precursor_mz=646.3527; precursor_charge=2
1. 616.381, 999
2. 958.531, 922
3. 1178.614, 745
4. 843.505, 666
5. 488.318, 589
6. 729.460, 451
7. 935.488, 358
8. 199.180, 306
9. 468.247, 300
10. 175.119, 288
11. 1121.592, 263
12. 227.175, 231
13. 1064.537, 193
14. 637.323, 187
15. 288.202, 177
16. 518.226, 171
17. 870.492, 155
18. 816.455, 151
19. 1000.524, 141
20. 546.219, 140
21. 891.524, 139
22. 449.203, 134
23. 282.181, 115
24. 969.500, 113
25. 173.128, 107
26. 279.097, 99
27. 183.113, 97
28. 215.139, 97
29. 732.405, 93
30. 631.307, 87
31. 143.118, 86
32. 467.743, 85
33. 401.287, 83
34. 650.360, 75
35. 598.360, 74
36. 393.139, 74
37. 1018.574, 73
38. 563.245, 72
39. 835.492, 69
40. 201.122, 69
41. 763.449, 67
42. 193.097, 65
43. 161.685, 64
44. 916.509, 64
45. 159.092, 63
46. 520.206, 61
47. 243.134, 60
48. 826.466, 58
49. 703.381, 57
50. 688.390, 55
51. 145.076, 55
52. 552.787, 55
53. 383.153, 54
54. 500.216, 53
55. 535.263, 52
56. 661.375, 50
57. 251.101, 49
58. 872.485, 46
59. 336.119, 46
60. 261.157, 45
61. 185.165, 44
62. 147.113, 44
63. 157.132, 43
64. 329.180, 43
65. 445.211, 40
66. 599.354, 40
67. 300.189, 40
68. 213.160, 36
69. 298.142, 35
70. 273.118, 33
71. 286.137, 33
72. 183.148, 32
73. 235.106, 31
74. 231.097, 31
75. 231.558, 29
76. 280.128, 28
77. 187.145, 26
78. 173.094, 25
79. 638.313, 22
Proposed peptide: LGYDNLQSLIR
Posterior probability: 99%
Elemental formula: C57H94N16O18
Calculated monoisotopic mass: 1290.6932 Da
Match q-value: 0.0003
Measured neutral mass: 1290.691 Da
Assignments: 616.381 y5, 958.531 y8, 1178.614 y10, 843.505 y7, 488.318 y4, 729.460 y6, 199.180 internal-LI-CO, 175.119 y1, 1121.592 y9, 227.175 internal-LI, 288.202 y2, 546.219 b5-NH3, 449.203 b4, 173.128 internal-SL-CO, 279.097 internal-YD, 183.113 internal-SL-H2O, 143.118 a2, 401.287 y3, 598.360 y5-H2O, 393.139 internal-YDN, 563.245 b5, 201.122 internal-SL, 552.787 y9-NH3++, 251.101 internal-YD-CO, 336.119 internal-GYD, 329.180 internal-LQS, 599.354 y5-NH3

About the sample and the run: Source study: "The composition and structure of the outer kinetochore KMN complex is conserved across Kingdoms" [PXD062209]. The sample was obtained from Arabidopsis thaliana. The sample: material: cell suspension culture; extract: GSrhino affinity purification, on-bead digest. Cleavage enzyme: trypsin. The data come from Q Exactive.